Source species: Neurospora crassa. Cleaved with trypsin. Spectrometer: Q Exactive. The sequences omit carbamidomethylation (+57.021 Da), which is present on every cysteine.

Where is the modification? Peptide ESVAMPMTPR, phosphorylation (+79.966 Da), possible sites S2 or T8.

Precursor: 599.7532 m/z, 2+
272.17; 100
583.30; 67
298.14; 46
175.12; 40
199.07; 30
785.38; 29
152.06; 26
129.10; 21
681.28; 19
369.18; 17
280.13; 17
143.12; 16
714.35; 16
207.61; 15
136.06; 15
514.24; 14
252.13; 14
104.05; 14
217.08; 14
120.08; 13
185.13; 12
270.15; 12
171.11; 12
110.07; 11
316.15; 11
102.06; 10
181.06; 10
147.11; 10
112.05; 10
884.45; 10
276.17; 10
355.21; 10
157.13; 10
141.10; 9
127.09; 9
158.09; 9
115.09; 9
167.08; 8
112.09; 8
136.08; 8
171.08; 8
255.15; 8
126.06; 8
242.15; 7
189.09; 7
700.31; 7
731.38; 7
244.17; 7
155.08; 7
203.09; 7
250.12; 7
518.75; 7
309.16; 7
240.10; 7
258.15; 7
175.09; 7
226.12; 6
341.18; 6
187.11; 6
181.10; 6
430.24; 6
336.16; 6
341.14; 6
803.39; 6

The signal assigned to b_2 at 217.08, b_3 at 316.15 and y_5 at 681.28 is compatible with T8 and not with S2. ESVAMPMT(+79.97)PR, modified at T8.

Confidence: 99%
Peak assignments: 102.06: a_1 | 104.05: immonium M | 112.09: immonium R-NH3 | 143.12: VA-CO internal | 158.09: y_1-NH3 | 171.11: VA internal | 175.09: AM-CO internal | 175.12: y_1 | 187.11: SV internal | 189.09: a_2 | 199.07: b_2-H2O | 203.09: AM internal | 217.08: b_2 | 255.15: y_2-NH3 | 258.15: SVA internal | 272.17: y_2 | 298.14: b_3-H2O | 316.15: b_3 | 341.14: y_5++ | 355.21: y_3-H3PO4 | 369.18: b_4-H2O | 583.30: y_5-H3PO4 | 681.28: y_5 | 714.35: y_6-H3PO4 | 785.38: y_7-H3PO4 | 884.45: y_8-H3PO4